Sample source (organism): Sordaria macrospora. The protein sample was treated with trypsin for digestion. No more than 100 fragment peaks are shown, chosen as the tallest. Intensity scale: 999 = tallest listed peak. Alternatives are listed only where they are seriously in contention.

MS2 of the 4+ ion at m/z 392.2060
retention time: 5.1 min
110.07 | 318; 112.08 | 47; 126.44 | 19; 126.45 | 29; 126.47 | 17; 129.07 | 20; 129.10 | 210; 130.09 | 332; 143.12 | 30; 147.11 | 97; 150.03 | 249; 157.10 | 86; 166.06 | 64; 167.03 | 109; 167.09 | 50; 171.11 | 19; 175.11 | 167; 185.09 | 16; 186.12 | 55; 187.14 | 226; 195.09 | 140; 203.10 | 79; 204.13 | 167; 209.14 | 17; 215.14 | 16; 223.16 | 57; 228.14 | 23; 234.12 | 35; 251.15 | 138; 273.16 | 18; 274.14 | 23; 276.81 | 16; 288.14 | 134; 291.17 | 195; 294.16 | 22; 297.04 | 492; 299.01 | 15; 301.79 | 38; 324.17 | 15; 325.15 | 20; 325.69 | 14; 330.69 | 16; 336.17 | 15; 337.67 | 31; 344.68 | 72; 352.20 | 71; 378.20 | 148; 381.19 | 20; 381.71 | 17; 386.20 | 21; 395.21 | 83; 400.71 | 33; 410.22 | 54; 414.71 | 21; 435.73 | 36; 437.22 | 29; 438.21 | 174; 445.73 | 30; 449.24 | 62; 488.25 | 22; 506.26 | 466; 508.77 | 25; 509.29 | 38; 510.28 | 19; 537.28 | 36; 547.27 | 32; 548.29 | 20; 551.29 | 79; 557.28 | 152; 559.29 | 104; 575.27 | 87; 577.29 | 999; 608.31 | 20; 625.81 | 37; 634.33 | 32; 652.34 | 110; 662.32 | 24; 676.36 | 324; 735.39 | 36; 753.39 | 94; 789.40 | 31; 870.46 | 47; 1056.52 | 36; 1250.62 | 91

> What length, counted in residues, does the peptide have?
Number of residues: 17.

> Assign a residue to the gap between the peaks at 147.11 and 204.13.
Subtraction gives 57.02, which matches the residue mass of glycine (G) (57.02).

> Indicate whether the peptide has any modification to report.
Nope.

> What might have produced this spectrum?
TTLHGSVGHVAGASSGK - 99%

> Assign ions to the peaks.
577.29: y(7)+ | 506.26: y(6)+ | 130.09: y(1)-NH3+ | 676.36: y(8)+ | 187.14: internal TL-CO | 129.10: y(1)-H2O+ | 291.17: y(3)+ | 175.11: a(2)+ | 204.13: y(2)+ | 557.28: y(13)++ | 378.20: y(4)+ | 195.09: internal HG | 251.15: internal LH | 559.29: b(12)++ | 147.11: y(1)+ | 753.39: b(8)+ | 1250.62: y(14)+ | 157.10: internal VG | 395.21: internal LHGS | 203.10: b(2)+ | 352.20: internal TLH | 449.24: y(5)+ | 223.16: internal LH-CO | 186.12: y(2)-H2O+ | 167.09: internal HG-CO | 625.81: y(14)++ | 435.73: y(10)++ | 445.73: b(9)++ | 143.12: internal VA-CO | 228.14: internal VAG | 274.14: y(3)-NH3+ | 488.25: y(6)-H2O+ | 294.16: internal VGH | 548.29: y(13)-H2O++ | 129.07: internal AG | 381.19: internal HGSV | 171.11: internal VA | 273.16: y(3)-H2O+ | 185.09: b(2)-H2O+ | 215.14: internal TL

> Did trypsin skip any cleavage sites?
None.

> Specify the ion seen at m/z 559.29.
m/z 559.29: b(12)++, the first 12 residues (TTLHGSVGHVAG), charge 2+.

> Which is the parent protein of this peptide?
Phytanoyl-CoA dioxygenase family protein (SMACR_03481, A0A8S8ZXQ5), residues 221 to 237.

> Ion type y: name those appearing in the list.
y1, y2, y3, y4, y5, y6, y7, y8, y10, y13 and y14.